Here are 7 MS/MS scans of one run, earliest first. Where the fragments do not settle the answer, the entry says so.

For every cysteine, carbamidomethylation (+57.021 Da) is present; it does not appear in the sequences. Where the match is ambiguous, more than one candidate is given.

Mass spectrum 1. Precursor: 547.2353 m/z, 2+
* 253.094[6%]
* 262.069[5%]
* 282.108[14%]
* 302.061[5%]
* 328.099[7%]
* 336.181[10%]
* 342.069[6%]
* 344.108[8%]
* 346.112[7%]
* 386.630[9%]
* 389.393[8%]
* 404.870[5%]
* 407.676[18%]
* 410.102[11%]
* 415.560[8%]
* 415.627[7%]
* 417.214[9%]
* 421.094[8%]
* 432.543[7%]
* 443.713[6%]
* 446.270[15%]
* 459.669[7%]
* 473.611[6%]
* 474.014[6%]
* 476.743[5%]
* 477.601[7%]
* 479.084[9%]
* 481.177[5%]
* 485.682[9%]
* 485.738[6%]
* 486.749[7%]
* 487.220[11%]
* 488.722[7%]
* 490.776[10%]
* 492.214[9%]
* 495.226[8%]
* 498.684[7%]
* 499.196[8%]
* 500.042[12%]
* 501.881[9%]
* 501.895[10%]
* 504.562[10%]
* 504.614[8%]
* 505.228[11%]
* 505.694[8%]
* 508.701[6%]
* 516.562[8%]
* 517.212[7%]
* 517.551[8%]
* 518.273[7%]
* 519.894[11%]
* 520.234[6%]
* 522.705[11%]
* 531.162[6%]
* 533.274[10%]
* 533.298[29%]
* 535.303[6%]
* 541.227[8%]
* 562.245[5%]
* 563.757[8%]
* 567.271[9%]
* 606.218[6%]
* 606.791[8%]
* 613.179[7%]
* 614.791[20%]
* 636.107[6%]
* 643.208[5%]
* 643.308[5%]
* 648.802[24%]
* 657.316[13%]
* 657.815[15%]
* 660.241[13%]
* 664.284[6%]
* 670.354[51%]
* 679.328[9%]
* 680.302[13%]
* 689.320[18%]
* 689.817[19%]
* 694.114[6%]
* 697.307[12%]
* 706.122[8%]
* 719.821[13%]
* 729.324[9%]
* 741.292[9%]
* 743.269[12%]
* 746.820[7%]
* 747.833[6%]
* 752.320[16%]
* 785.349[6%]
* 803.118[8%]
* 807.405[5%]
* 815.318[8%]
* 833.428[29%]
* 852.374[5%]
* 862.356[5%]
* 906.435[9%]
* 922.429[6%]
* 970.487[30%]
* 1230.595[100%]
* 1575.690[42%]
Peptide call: SVQDGSQCGR [weak, 40%]; alternatively something else [weak, 60%]
Marked peaks: {"487.220": "b5", "520.234": "y4", "664.284": "y6"}

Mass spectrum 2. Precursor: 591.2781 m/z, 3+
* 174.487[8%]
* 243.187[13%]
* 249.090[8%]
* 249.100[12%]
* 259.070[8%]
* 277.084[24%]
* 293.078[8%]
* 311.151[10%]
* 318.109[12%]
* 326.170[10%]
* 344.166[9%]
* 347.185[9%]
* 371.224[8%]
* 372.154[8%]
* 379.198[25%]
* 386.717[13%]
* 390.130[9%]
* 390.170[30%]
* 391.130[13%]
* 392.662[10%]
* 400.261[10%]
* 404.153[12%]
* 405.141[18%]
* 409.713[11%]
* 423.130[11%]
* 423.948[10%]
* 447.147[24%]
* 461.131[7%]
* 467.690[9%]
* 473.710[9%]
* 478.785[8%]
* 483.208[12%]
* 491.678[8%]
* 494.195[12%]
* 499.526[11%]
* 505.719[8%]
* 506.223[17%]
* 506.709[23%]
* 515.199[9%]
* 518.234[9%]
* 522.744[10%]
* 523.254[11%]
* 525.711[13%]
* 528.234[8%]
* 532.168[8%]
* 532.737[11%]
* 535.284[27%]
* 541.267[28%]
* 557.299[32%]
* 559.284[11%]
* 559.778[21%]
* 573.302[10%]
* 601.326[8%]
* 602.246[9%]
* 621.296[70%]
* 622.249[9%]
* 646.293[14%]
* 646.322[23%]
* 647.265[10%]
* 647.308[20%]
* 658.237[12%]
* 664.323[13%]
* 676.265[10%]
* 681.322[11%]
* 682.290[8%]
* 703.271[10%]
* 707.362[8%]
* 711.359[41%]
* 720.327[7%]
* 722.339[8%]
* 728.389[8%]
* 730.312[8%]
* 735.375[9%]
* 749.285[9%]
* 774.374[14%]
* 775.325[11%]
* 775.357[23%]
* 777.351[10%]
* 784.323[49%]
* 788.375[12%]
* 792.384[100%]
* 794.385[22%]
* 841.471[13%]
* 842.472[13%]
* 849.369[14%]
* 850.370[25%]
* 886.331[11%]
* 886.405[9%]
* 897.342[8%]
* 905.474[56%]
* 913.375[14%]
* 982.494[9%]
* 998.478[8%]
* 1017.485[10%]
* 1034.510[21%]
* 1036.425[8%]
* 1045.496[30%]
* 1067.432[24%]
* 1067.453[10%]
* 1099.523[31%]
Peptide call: no confident match

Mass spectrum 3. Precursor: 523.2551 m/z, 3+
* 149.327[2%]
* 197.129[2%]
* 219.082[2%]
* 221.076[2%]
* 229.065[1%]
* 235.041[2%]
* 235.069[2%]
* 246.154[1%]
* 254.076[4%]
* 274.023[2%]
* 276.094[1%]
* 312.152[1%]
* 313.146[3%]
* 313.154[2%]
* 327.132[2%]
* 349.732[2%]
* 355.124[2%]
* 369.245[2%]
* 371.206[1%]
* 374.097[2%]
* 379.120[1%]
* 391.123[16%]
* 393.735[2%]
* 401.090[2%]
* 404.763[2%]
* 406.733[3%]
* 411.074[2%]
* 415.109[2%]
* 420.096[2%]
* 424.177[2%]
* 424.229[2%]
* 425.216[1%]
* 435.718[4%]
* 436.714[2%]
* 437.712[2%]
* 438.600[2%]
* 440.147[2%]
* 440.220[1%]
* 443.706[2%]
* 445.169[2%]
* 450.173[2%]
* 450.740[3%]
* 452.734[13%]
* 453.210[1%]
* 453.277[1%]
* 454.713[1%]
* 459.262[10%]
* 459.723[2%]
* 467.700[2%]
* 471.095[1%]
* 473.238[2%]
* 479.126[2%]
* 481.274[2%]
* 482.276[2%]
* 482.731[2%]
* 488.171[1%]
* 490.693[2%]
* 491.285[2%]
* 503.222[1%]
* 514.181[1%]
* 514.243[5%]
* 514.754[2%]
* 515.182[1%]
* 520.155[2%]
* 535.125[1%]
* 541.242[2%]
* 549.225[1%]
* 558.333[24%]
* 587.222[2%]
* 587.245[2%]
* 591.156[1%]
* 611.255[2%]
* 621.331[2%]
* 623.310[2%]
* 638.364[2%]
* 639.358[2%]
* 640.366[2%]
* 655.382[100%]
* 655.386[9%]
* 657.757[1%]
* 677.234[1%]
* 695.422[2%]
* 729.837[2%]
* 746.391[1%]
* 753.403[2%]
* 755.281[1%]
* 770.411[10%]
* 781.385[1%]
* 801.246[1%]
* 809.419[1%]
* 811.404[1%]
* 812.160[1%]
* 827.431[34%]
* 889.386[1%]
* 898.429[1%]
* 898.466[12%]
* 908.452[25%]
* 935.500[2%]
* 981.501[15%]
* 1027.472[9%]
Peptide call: no reliable match

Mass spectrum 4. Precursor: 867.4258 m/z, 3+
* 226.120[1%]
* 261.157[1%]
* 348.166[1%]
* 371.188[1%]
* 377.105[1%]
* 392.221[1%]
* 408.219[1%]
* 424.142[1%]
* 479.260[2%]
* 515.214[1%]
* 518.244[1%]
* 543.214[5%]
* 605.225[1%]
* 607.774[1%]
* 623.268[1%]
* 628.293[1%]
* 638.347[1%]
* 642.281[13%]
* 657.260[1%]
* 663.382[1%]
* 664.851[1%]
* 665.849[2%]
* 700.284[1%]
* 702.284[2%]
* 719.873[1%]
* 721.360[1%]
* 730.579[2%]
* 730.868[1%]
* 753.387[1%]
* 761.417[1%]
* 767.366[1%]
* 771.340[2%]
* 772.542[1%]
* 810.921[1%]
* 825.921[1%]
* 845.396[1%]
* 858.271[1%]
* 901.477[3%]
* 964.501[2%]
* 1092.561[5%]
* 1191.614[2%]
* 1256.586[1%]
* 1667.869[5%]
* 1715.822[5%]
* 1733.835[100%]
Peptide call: none found

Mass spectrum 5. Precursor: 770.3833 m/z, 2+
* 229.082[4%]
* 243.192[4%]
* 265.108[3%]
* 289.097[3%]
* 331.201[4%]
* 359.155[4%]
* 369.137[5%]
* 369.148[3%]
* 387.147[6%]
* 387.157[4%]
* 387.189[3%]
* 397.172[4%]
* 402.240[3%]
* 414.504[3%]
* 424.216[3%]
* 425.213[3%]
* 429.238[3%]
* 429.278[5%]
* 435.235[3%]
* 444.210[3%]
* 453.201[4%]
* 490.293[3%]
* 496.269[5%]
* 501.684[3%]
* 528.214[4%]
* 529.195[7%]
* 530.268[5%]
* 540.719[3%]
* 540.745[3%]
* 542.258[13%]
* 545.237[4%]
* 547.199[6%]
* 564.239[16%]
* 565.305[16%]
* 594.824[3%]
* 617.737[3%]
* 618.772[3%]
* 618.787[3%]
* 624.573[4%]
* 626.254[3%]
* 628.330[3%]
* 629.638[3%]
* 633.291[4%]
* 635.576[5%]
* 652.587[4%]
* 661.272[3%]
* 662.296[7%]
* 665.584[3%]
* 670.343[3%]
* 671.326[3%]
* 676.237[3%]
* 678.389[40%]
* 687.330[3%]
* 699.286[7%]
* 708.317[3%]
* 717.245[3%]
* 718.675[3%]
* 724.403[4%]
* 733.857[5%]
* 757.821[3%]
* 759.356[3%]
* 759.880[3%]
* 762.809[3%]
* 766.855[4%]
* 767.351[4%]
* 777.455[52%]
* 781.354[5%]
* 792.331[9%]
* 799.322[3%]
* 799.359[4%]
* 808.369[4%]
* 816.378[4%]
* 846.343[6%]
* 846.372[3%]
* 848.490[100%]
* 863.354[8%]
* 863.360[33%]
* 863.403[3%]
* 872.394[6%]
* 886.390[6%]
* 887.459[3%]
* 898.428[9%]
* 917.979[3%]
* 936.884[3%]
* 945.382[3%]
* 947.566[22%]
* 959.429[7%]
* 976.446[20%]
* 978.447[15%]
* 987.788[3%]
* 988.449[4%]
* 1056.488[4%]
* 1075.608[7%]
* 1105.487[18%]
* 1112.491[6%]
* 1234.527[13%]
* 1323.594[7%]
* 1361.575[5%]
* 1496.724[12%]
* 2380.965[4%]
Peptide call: no reliable match

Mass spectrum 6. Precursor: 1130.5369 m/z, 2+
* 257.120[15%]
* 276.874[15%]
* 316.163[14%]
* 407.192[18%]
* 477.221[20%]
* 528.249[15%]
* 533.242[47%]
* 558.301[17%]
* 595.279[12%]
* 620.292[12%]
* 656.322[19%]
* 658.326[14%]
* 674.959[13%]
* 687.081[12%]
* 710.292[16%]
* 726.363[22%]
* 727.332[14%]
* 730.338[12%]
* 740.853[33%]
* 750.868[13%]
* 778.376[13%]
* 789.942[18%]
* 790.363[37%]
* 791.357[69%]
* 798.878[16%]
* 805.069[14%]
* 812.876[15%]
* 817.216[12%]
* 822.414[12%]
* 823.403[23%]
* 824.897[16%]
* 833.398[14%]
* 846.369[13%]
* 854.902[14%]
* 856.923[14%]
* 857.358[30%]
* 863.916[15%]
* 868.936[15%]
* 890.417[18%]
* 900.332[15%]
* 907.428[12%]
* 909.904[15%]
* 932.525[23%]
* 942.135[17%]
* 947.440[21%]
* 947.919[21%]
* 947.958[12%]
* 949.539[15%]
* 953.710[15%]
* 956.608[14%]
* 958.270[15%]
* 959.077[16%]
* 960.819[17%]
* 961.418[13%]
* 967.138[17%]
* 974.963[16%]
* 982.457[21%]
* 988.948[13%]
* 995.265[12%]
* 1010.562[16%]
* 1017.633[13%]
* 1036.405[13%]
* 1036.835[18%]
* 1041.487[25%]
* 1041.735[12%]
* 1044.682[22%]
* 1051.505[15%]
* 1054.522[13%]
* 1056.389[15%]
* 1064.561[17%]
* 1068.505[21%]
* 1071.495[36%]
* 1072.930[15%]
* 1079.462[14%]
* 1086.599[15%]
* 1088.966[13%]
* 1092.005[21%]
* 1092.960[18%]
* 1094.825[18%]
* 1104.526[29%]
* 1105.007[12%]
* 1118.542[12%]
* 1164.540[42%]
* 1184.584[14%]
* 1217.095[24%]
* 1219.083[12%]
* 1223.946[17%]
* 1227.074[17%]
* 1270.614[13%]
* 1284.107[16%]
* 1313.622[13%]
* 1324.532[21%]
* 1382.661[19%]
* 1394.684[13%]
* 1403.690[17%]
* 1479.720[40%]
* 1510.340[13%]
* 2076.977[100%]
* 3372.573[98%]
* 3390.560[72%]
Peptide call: no reliable match

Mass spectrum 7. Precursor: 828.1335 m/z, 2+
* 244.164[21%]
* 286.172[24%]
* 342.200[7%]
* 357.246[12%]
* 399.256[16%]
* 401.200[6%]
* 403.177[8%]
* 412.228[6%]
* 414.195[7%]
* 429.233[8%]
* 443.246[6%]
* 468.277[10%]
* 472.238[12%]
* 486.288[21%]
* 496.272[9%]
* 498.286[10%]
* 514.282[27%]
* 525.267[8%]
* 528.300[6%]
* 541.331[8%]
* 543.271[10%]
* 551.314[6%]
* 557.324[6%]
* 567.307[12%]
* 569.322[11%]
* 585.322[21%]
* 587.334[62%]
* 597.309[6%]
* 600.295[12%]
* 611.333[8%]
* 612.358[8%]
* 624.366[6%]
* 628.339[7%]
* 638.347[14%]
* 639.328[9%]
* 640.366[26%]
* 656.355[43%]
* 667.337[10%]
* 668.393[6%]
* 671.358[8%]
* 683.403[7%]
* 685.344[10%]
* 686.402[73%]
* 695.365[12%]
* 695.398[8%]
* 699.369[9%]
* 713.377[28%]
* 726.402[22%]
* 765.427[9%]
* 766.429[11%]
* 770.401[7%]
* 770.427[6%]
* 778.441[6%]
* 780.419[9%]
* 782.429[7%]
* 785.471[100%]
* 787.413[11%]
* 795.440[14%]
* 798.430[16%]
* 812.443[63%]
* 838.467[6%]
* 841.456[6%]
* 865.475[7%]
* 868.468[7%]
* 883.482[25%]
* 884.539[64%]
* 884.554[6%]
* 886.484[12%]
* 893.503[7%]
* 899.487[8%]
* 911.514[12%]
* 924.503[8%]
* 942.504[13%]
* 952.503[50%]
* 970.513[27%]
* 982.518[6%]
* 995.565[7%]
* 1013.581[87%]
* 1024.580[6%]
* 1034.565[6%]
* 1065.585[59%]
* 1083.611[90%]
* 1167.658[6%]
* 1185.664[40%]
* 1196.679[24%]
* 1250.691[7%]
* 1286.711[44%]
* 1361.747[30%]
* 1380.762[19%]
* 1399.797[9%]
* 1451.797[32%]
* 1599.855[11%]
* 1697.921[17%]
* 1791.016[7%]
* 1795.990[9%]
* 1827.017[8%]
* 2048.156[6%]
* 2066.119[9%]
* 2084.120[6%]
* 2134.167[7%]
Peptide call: no peptide assigned

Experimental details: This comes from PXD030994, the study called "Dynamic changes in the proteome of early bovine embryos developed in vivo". Origin (species): Bos taurus. Conditions of this sample: strain: Holstein (donor dams); material: pooled embryos; setting: developed in vivo; time: blastocyst. Proteins were digested with trypsin. Source instrument: timsTOF Pro.